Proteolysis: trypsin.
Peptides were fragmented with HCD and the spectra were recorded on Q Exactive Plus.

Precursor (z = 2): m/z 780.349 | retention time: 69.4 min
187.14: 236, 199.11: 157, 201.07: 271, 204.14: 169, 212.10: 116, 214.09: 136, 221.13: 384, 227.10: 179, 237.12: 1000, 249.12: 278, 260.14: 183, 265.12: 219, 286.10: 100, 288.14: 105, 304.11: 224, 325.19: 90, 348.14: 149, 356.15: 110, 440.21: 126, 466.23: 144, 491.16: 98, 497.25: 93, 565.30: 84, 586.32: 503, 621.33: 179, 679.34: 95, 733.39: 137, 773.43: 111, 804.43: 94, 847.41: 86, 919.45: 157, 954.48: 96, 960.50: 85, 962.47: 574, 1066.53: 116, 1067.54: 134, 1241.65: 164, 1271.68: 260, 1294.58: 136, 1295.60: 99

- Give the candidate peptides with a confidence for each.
  TSDFM[+15.9949]PWNVFDGK
Reliability: high

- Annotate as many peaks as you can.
  204.14 (y2); 466.23 (y4); 565.30 (y5); 679.34 (y6); 962.47 (y8); 304.11 (b3); 847.41 (y7-H2O); 286.10 (b3-H2O)

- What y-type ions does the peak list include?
  y2, y4, y5, y6 and y8.

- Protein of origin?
  Constitutive coactivator of peroxisome proliferator-activated receptor gamma (FAM120B, Q96EK7), residues 796 to 808.

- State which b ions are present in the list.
  b3.